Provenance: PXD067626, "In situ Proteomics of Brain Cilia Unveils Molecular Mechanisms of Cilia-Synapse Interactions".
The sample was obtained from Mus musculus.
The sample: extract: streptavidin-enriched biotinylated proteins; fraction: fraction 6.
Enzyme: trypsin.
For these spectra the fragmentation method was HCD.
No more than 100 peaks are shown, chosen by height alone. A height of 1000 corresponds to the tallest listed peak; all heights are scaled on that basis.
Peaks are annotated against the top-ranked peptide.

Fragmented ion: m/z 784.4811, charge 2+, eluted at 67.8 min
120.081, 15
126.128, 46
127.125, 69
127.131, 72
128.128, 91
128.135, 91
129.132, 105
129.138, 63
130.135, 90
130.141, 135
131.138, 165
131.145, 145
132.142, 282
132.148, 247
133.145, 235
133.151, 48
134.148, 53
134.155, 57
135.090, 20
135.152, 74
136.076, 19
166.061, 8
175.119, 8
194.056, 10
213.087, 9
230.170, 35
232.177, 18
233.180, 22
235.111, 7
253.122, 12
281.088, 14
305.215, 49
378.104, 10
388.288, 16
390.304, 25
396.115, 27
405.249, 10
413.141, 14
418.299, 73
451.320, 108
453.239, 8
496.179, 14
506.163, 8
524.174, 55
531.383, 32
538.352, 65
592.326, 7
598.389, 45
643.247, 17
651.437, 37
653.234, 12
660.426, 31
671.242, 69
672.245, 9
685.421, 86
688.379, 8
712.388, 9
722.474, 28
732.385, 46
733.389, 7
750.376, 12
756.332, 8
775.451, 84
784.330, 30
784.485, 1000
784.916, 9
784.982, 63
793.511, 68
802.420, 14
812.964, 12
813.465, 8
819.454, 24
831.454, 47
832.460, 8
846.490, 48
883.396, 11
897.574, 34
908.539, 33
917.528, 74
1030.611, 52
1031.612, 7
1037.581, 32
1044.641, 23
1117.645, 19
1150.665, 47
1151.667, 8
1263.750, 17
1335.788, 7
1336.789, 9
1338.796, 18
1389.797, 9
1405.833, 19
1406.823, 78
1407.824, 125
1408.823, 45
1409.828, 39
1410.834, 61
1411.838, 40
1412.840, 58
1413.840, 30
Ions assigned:
m/z 126.128: reporter
m/z 127.125: reporter
m/z 127.131: reporter
m/z 128.128: reporter
m/z 128.135: reporter
m/z 129.132: reporter
m/z 129.138: reporter
m/z 130.135: reporter
m/z 130.141: reporter
m/z 131.138: reporter
m/z 131.145: reporter
m/z 132.142: reporter
m/z 132.148: reporter
m/z 133.145: reporter
m/z 133.151: reporter
m/z 134.148: reporter
m/z 134.155: reporter
m/z 135.152: reporter
m/z 305.215: intact tag
m/z 390.304: a1
m/z 418.299: b1
m/z 451.320: y1
m/z 531.383: b2
m/z 538.352: y2
m/z 651.437: y3
m/z 660.426: b3
m/z 722.474: y4
m/z 775.451: b4
m/z 784.485: precursor++
m/z 784.982: precursor++ iso1
m/z 793.511: y5
m/z 846.490: b5
m/z 908.539: y6
m/z 917.528: b6
m/z 1030.611: b7
m/z 1031.612: b7 iso1
m/z 1037.581: y7
m/z 1117.645: b8
m/z 1150.665: y8
m/z 1151.667: y8 iso1
Interpretation: [+304.2071]-LLEDAALSK[+304.2071]
Est. probability: 0.99
Molecular formula: C58[13C]14H124N12[15N]4O21 | Precursor mass error: -0.1 ppm | Matched intensity: 73% | Bonds covered: 8 of 8 | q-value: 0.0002 | Taxon: Mus musculus | Precursor neutral mass: 1566.948 Da | Order not shown by the fragments: none